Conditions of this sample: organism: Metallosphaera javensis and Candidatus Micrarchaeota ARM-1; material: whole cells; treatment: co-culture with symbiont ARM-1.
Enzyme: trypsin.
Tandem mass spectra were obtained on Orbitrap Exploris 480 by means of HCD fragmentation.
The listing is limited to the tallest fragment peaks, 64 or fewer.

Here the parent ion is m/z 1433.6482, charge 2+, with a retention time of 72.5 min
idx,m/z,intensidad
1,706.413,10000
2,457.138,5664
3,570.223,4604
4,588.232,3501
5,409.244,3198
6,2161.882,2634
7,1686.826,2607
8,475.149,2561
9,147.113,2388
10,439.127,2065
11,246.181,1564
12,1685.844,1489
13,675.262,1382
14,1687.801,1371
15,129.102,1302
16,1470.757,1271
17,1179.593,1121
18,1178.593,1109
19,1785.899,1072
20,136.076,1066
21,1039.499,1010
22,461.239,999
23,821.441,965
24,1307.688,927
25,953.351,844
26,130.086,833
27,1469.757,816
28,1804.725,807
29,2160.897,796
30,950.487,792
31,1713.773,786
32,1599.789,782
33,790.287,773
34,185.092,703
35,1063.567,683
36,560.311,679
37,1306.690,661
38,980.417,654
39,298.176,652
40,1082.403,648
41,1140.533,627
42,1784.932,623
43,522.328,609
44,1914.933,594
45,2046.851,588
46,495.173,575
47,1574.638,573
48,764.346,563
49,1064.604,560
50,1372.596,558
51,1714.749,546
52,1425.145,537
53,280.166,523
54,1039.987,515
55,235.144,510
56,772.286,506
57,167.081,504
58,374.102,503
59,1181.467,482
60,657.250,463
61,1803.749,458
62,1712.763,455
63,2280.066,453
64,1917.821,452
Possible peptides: {"C(pyrocam)ETTLSDYEVSEYKDIEDPSIYVK": "70%", "other": "30%"}
Ions assigned:
m/z 147.113: y1
m/z 246.181: y2
m/z 409.244: y3
m/z 522.328: y4
m/z 706.413: y6
m/z 821.441: y7
m/z 950.487: y8
m/z 1063.567: y9
m/z 1178.593: y10
m/z 1306.690: y11
m/z 1469.757: y12
m/z 1685.844: y14
m/z 374.102: b3
m/z 475.149: b4
m/z 588.232: b5
m/z 675.262: b6
m/z 790.287: b7
m/z 953.351: b8
m/z 1082.403: b9
m/z 1181.467: b10
m/z 2160.897: b18
m/z 129.102: y1-H2O
m/z 130.086: y1-NH3
m/z 457.138: b4-H2O
m/z 570.223: b5-H2O
m/z 657.250: b6-H2O
m/z 772.286: b7-H2O
m/z 1425.145: parent-NH3^2
m/z 167.081: internal-PS-H2O
m/z 185.092: internal-PS
m/z 280.166: internal-PSI-H2O
m/z 298.176: internal-PSI
m/z 461.239: internal-PSIY
m/z 495.173: internal-SDYE
m/z 560.311: internal-PSIYV
m/z 136.076: immonium Y
m/z 1179.593: y10 iso1
m/z 1307.688: y11 iso1
m/z 1470.757: y12 iso1